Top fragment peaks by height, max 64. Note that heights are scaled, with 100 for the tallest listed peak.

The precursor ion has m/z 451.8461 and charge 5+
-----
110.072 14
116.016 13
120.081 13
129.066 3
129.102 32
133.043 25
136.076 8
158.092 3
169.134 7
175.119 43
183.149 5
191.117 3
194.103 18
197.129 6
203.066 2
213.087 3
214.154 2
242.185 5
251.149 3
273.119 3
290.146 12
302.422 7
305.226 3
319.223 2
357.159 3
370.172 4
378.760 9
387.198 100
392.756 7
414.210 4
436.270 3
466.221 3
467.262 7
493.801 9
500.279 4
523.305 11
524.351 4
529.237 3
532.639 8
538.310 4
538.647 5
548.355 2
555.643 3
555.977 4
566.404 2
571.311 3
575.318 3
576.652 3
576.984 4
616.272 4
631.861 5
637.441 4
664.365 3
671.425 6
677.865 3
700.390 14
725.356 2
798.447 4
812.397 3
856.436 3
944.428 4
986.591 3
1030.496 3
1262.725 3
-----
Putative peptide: LKKPVAFSDYIHPVC[Carbamidomethyl]LPDR - secure, 99%
Modifications: carbamidomethylation on C15
Monoisotopic mass: 2254.1932 Da
Intensity explained: 68%
Bond coverage: 13 of 18
Source protein: Prothrombin (F2, P00734)
Neutral mass: 2254.194 Da
Annotated peaks:
-----
110.072 14 = imm(H)
116.016 13 = unassigned
120.081 13 = imm(F)
129.066 3 = unassigned
129.102 32 = unassigned
133.043 25 = imm(C(cam))
136.076 8 = imm(Y)
158.092 3 = y1-NH3
169.134 7 = internal PV-CO
175.119 43 = y1
183.149 5 = unassigned
191.117 3 = unassigned
194.103 18 = y3^2
197.129 6 = internal PV
203.066 2 = internal SD
213.087 3 = internal PD
214.154 2 = unassigned
242.185 5 = b2
251.149 3 = internal IH
273.119 3 = y2-NH3
290.146 12 = y2
302.422 7 = unassigned
305.226 3 = unassigned
319.223 2 = b6^2
357.159 3 = internal PVC[Carbamidomethyl]
370.172 4 = y3-NH3
378.760 9 = unassigned
387.198 100 = y3
392.756 7 = b7^2
414.210 4 = internal YIH
436.270 3 = b8^2
466.221 3 = unassigned
467.262 7 = b12^3
493.801 9 = unassigned
500.279 4 = y4
523.305 11 = unassigned
524.351 4 = unassigned
529.237 3 = internal DYIH
532.639 8 = b14^3
538.310 4 = unassigned
538.647 5 = unassigned
548.355 2 = unassigned
555.643 3 = unassigned
555.977 4 = unassigned
566.404 2 = b5
571.311 3 = unassigned
575.318 3 = b10^2
576.652 3 = unassigned
576.984 4 = unassigned
616.272 4 = unassigned
631.861 5 = b11^2
637.441 4 = b6
664.365 3 = unassigned
671.425 6 = unassigned
677.865 3 = unassigned
700.390 14 = b12^2
725.356 2 = unassigned
798.447 4 = b14^2
812.397 3 = unassigned
856.436 3 = y7
944.428 4 = unassigned
986.591 3 = unassigned
1030.496 3 = unassigned
1262.725 3 = b11
-----

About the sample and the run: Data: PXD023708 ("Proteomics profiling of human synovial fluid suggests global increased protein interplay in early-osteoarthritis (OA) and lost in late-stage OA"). The sample derives from Homo sapiens. Experimental condition: material: synovial fluid; clinical group: knee osteoarthritis. Proteolysis: trypsin. The instrument in this experiment was Q Exactive HF-X; ions were fragmented by HCD.